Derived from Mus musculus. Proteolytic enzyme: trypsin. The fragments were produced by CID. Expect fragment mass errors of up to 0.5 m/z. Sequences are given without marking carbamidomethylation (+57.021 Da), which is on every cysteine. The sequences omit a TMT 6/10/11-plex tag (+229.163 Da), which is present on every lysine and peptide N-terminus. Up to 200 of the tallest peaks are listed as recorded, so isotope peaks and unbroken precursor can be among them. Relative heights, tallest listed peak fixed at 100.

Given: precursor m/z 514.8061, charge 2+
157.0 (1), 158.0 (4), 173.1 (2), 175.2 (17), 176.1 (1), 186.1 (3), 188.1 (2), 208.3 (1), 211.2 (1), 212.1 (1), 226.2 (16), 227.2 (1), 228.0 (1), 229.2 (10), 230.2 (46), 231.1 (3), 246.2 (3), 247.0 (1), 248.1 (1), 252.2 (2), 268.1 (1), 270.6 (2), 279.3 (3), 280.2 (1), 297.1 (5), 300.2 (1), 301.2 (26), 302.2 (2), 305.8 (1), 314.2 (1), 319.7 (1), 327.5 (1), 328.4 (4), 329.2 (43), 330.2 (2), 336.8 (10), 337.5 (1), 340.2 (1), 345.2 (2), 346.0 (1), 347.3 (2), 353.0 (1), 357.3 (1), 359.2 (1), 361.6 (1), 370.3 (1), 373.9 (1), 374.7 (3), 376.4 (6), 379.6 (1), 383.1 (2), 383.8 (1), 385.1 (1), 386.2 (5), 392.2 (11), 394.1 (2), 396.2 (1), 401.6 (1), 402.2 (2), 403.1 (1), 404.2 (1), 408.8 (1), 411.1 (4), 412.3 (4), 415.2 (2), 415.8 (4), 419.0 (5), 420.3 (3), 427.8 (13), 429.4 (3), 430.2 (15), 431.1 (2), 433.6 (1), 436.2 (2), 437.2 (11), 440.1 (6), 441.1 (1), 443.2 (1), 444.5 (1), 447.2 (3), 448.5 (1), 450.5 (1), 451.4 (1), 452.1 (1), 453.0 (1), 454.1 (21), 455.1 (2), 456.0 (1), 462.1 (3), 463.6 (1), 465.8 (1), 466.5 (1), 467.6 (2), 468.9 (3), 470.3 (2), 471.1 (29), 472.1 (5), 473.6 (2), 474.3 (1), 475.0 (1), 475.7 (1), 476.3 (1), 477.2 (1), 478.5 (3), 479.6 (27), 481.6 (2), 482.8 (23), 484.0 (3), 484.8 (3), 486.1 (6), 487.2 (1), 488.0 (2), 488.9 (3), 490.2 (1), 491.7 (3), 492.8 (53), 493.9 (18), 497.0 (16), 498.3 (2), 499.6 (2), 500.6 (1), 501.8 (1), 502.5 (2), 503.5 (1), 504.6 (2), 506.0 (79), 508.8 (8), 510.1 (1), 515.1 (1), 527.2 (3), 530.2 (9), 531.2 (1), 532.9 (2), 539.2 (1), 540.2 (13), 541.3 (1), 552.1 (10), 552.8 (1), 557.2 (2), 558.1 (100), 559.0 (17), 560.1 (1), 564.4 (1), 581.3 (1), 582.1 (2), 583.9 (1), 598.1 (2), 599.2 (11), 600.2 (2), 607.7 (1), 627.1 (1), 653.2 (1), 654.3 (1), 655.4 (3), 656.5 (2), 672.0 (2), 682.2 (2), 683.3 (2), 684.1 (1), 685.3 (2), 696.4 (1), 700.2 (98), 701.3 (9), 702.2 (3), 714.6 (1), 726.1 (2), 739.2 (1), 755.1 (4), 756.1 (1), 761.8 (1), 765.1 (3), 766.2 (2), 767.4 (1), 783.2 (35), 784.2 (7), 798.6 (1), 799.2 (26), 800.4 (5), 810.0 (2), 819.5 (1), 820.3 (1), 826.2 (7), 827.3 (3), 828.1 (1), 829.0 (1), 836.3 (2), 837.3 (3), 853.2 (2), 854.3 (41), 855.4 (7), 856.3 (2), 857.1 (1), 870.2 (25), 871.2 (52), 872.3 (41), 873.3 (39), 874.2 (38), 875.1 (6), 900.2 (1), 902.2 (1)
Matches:
  VTQPQAR (almost certain)
Modifications: only the fixed ones
Elemental formula: C41[13C]4H78N13[15N]O13
Mass error: -0.1 ppm
Protein match: Rho guanine nucleotide exchange factor 4 (Arhgef4, Q7TNR9)
Species: Mus musculus
Stretches of unproven order: none
Interpreted peaks:
158.0	y1-17
175.2	y1
246.2	y2
301.2	a1
329.2	b1
412.3	b2-18
430.2	b2
431.1	b2 13C
454.1	y4-17
455.1	y4-17 13C
471.1	y4
472.1	y4 13C
506.0	parent-18^2
530.2	a3
540.2	b3-18
541.3	b3-18 13C
558.1	b3
559.0	b3 13C
599.2	y5
600.2	y5 13C
655.4	b4
683.3	y6-17
700.2	y6
701.3	y6 13C
783.2	b5
784.2	b5 13C
836.3	b6-18
837.3	b6-17
854.3	b6
855.4	b6 13C